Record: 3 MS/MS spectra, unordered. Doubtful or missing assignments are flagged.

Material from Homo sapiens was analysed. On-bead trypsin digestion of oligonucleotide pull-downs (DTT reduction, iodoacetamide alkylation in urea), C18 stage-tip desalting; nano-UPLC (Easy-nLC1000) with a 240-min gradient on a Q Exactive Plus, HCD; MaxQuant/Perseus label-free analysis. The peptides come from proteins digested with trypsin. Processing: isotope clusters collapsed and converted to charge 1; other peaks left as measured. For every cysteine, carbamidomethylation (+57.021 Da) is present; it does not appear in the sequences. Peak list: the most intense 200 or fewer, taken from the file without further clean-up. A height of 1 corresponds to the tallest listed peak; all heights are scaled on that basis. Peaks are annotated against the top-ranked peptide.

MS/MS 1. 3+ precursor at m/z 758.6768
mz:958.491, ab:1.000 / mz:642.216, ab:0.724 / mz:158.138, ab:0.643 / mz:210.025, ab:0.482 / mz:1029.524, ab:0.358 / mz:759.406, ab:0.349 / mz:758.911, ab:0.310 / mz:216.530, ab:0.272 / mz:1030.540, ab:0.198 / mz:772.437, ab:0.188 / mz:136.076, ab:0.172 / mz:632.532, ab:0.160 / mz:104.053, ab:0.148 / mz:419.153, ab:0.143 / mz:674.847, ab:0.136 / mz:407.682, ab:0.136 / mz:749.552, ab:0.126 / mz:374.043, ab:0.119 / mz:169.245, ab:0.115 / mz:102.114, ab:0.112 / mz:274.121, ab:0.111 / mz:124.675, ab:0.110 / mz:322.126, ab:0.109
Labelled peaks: [(772.44, "y6"), (958.49, "y8 +GE"), (1029.52, "y9 +A"), (274.12, "b2 +LC"), (104.05, "Imm-M"), (136.08, "Imm-Y")]
Putative peptide: LCYDAFTENMAGENQLLER (toss-up, 60%); else none of these (toss-up, 40%)

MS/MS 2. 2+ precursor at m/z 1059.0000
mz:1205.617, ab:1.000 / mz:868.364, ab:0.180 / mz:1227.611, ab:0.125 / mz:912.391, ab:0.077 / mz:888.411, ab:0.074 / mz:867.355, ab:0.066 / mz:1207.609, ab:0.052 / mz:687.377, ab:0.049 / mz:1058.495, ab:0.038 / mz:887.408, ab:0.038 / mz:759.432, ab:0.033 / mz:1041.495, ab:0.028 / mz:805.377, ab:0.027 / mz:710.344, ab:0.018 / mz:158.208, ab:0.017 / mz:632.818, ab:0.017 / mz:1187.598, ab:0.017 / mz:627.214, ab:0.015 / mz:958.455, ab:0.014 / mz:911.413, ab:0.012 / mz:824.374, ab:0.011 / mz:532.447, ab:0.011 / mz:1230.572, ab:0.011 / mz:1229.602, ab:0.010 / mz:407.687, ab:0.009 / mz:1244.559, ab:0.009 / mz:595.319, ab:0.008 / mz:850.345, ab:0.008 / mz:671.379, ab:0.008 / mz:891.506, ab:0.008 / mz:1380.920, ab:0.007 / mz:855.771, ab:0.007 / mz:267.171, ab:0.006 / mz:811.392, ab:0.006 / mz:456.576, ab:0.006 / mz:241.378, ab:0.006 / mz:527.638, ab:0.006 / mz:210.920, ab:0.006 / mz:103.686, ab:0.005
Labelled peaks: [(1205.62, "y9"), (912.39, "b7"), (1187.60, "y9-H2O")]
Putative peptide: CIICTYTTVSEYHWRK (toss-up, 60%); else none of these (toss-up, 40%)

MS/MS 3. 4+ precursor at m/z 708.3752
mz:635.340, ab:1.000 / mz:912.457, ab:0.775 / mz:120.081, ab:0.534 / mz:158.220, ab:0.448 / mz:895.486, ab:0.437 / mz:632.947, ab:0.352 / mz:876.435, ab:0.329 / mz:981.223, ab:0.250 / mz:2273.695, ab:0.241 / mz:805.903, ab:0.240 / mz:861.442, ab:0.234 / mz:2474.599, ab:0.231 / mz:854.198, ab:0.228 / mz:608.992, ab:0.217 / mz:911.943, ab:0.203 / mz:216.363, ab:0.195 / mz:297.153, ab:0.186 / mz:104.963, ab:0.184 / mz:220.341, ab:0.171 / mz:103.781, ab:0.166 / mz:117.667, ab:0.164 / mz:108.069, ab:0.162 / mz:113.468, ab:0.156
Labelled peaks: [(635.34, "y5"), (895.49, "y7 +FL"), (876.44, "b16++"), (911.94, "b17++ +A"), (120.08, "Imm-F")]
Putative peptide: NMGKPAQPALSREELEALFLPYDLK (toss-up, 60%); else none of these (toss-up, 40%)